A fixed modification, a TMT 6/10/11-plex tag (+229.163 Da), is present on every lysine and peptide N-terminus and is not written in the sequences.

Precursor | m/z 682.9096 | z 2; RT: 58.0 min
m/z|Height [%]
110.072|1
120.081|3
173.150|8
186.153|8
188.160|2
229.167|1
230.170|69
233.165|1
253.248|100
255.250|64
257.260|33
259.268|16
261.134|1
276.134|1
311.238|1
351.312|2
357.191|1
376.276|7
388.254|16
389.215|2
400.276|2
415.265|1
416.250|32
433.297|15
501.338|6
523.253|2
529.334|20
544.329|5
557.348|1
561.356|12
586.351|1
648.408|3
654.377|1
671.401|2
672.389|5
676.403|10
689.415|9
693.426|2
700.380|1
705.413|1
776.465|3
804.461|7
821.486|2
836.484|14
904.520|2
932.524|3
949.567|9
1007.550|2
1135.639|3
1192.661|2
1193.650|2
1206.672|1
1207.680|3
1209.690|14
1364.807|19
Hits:
  WLFQQGK [99%]
Mods: only the fixed ones; Chemical formula: C60[13C]8H103N13[15N]2O14; Calculated mass: 1363.8018 Da; Matched intensity: 49%; From protein: Major facilitator superfamily (MFS) profile domain-containing protein (KIW84_012097, A0A9D5BGL9); Location: 294-300; Taxon: Pisum sativum; Observed mass: 1363.805 Da; Order not shown by the fragments: none
Identified fragments:
120.081: imm(F)
230.170: tag ion
376.276: y1
388.254: a1
389.215: internal LFQ
416.250: b1
433.297: y2
501.338: a2
529.334: b2
544.329: y3-NH3
561.356: y3
648.408: a3
671.401: y4-H2O
672.389: y4-NH3
676.403: b3
689.415: y4
776.465: a4
804.461: b4
836.484: y5
904.520: a5
932.524: b5
949.567: y6
1364.807: prec

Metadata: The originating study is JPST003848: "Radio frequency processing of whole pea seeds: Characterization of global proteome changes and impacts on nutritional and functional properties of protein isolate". The biological source of the sample is Lathyrus oleraceus subsp. oleraceus. Experimental condition: material: seed protein isolate. The digestion used trypsin. The mass spectrometer used for acquisition was Q Exactive.